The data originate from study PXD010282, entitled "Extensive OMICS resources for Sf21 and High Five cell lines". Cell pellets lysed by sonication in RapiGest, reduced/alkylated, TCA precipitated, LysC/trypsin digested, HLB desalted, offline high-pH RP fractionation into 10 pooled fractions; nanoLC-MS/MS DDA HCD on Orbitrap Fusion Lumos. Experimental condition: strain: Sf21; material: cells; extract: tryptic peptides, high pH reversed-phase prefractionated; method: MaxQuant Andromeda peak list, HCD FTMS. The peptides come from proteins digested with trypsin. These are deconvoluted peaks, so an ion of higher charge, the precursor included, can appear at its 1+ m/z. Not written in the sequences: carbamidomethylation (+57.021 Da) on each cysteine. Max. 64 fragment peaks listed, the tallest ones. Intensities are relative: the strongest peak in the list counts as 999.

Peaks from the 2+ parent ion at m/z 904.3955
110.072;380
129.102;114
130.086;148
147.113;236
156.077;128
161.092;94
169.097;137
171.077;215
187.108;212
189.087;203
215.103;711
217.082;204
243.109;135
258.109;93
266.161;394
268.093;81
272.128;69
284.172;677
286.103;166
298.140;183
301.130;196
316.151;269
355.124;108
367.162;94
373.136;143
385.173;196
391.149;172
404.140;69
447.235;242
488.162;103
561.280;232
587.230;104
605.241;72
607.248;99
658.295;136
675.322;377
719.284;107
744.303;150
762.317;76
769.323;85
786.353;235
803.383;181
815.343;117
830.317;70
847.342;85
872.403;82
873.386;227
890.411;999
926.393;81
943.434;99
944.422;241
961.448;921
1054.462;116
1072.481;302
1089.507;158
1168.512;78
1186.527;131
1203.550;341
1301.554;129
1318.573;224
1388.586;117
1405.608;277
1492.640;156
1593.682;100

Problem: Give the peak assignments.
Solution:
- 890.411: y7
- 961.448: y8
- 215.103: b2
- 284.172: y2
- 266.161: y2-H2O
- 110.072: Imm-H
- 675.322: y5
- 1203.550: y10
- 1072.481: y9-NH3
- 1405.608: y12
- 316.151: b3
- 447.235: y3
- 944.422: y8-NH3
- 147.113: y1
- 786.353: y6-NH3
- 561.280: y4
- 873.386: y7-NH3
- 1318.573: y11
- 171.077: int TS-H2O
- 187.108: a2
- 217.082: int DT
- 189.087: int TS
- 301.130: int YH
- 385.173: b4-H2O
- 298.140: b3-H2O
- 803.383: y6
- 391.149: int DTSS
- 1089.507: y9
- 1492.640: y13
- 130.086: y1-NH3
- 658.295: y5-NH3
- 243.109: int NQ
- 1186.527: y10-NH3
- 1301.554: y11-NH3
- 1388.586: y12-NH3
- 129.102: y1-H2O
- 719.284: b7
- 587.230: b6-H2O
- 1593.682: y14
- 943.434: y8-H2O
- 161.092: int TS-CO
- 847.342: b8
- 872.403: y7-H2O
- 605.241: b6
- 830.317: b8-NH3
- 404.140: int SSDN

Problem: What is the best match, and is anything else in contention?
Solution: VDTSSDNQASQNNYHK, 99%

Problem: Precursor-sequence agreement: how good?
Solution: The deviation from the calculated m/z of 904.3957 is -0.2 ppm.